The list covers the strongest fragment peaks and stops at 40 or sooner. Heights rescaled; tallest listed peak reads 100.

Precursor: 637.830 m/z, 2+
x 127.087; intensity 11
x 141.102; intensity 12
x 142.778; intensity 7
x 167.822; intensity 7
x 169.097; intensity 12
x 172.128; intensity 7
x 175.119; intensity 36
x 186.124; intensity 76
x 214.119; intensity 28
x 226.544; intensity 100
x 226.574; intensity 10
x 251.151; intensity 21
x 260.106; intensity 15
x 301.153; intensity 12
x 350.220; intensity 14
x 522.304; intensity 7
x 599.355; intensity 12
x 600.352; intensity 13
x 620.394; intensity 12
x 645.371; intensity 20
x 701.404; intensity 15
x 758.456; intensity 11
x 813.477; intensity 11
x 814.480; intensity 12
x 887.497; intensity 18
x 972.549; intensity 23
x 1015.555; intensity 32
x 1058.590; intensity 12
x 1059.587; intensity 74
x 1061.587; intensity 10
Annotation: 175.119 -> y1+ +R; 645.371 -> y6+; 758.456 -> y7+ +L; 887.497 -> y8+ +E; 1015.555 -> y9+ +Q; 260.106 -> b2+ +VC(cam)
Proposed peptide: VC(cam)QELAQLSAR [0.99]
Mods: carbamidomethylation on C2 | Chemical formula: C52H91N17O18S | Cleavages seen: 5 of 10 | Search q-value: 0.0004 | Source protein: tripeptidyl-peptidase II (FOMPIDRAFT_1023152, S8FJT9) | Residues: 377-387 | Observed mass: 1273.645 Da | Stretches of unproven order: V1-C2, A6-A10

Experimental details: Species sampled: Fomitopsis pinicola. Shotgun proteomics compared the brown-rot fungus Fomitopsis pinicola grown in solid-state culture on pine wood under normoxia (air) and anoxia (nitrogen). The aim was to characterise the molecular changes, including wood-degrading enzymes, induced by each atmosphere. The sample was digested using trypsin. Run on Orbitrap Exploris 480.